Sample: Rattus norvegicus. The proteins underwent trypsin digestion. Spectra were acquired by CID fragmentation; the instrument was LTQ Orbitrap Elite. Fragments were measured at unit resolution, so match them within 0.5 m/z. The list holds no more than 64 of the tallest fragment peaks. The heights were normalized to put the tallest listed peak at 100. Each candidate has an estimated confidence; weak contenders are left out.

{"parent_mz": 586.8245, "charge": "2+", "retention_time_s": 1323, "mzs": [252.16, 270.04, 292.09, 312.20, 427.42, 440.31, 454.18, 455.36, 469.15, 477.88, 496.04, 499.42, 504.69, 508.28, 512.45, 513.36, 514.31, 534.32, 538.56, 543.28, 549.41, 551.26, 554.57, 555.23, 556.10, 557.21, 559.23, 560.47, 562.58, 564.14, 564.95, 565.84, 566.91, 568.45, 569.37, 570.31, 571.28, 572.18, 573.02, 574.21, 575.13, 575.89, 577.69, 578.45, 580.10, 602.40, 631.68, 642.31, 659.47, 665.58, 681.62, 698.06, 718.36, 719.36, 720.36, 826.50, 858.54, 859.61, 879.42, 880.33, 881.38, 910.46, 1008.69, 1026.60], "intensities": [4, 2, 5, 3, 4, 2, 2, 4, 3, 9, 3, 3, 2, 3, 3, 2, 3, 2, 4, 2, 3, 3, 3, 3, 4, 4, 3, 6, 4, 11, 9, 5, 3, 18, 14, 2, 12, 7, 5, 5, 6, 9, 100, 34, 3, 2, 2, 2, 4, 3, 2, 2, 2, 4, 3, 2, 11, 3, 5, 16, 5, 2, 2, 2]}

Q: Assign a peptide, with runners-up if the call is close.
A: FATH[Carbamidomethyl]GAALTVK
Confidence in the match: high, 85%
Competing matches: none close

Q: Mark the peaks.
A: y6 (602.40), y7 (659.47), y9++ (477.88), b5 (571.28), b8 (826.50), b10 (1026.60), a3 (292.09), precursor-H2O++ (577.69)